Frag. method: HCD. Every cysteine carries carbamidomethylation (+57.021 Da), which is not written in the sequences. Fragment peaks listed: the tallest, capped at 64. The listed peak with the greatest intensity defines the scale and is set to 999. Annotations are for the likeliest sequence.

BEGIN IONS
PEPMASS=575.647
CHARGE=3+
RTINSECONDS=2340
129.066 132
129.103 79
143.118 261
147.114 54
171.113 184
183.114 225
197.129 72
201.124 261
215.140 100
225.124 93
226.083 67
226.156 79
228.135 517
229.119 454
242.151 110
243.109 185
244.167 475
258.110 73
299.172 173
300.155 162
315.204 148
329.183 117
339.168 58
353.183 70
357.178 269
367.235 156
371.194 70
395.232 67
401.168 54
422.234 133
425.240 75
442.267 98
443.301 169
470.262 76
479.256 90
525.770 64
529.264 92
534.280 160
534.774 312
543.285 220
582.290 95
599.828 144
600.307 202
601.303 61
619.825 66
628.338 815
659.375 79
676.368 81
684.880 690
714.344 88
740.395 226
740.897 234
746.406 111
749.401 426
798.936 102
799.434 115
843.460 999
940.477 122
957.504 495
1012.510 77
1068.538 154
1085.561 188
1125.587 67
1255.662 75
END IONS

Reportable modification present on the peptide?
The answer is no.

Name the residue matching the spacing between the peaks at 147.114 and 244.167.
The separation is 97.053, consistent with proline (P) at residue mass 97.053.

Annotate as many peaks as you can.
y1 = 147.11; y2 = 244.17; y3 = 315.20; y4 = 443.30; y6 = 659.38; y7 = 746.41; y8 = 843.46; y8 2+ = 422.23; y9 = 957.50; y9 2+ = 479.26; y10 = 1085.56; y10 2+ = 543.29; y11 2+ = 599.83; y12 = 1255.66; y12 2+ = 628.34; y13 2+ = 684.88; y14 2+ = 749.40; y15 2+ = 798.94; b2 = 129.07; b3 = 228.14; b4 = 357.18; b5 = 470.26; y1-H2O = 129.10; y2-H2O = 226.16; y9-NH3 = 940.48; y10-NH3 = 1068.54; y10-H2O 2+ = 534.28; y10-NH3 2+ = 534.77; y12-NH3 2+ = 619.83; y13-NH3 2+ = 676.37; y14-H2O 2+ = 740.40; b4-H2O = 339.17; a4 = 329.18; a5 = 442.27; internal AV-CO = 143.12; internal AV = 171.11; internal VE-CO = 201.12; internal VE = 229.12; internal IQ = 242.15; internal QN = 243.11; internal GIQ = 299.17; internal AVE = 300.16; internal PSTD = 401.17; internal PSTDK = 529.26; y14-H2O 2+ 13C = 740.90; y15 2+ 13C = 799.43

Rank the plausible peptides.
GAVELGIQNPSTDKAPK
ID confidence: 0.99
Alternatives: none

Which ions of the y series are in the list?
y1, y2, y3, y4, y6, y7, y8, y9, y10, y11, y12, y13, y14 and y15.